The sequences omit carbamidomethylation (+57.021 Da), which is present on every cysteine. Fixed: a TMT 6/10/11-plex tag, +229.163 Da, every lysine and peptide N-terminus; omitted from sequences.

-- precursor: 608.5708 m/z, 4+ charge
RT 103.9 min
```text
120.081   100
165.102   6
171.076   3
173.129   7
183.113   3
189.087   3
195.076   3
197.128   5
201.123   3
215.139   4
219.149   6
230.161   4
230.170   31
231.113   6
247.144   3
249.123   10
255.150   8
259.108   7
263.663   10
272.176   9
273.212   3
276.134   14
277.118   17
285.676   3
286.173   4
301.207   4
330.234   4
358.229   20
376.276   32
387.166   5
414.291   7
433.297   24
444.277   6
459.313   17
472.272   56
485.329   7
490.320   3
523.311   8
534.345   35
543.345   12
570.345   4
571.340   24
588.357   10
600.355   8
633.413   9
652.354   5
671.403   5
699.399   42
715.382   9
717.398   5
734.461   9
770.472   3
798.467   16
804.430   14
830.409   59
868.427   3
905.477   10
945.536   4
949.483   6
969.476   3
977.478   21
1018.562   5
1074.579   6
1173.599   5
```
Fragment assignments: 376.28 (y1), 523.31 (y2), 652.35 (y3), 868.43 (y5), 969.48 (y6), 358.23 (b1), 472.27 (b2), 571.34 (b3), 699.40 (b4), 798.47 (b5), 945.54 (b6), 1074.58 (b7), 459.31 (y2-CH4SO), 588.36 (y3-CH4SO), 717.40 (y4-CH4SO), 804.43 (y5-CH4SO), 905.48 (y6-CH4SO), 1018.56 (y7-CH4SO), 330.23 (a1), 444.28 (a2), 543.35 (a3), 671.40 (a4), 770.47 (a5), 171.08 (internal TS-H2O), 189.09 (internal TS), 197.13 (internal LT-H2O), 215.14 (internal LT), 219.15 (internal VF-CO), 247.14 (internal VF), 249.12 (internal FE-CO), 259.11 (internal FE-H2O), 276.13 (internal FQ), 277.12 (internal FE), 120.08 (imm(F)), 230.17 (whole tag)
First choice: QNVQVFEFQLTSEEM(+15.99)K, very high, 99%
Mods: oxidation on M15
Molecular formula: C102[13C]8H173N23[15N]2O34S
Calculated monoisotopic mass: 2430.2507 Da
Precursor error: +1.4 ppm
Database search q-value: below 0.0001
Looks chimeric with: ALADDDFLTVTGK (3+), giving 414.29 (b2), 433.30 (y2), 485.33 (b3), 534.35 (y3), 600.36 (b4), 633.41 (y4), 715.38 (b5), 734.46 (y5), 830.41 (b6), 977.48 (b7)

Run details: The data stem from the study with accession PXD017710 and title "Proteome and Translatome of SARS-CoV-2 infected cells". Biological source: Homo sapiens. Sample conditions: run type: fraction series; material: cells; fraction: 4. Proteins were subjected to digestion with trypsin. Instrument: Q Exactive HF (fragmentation by HCD).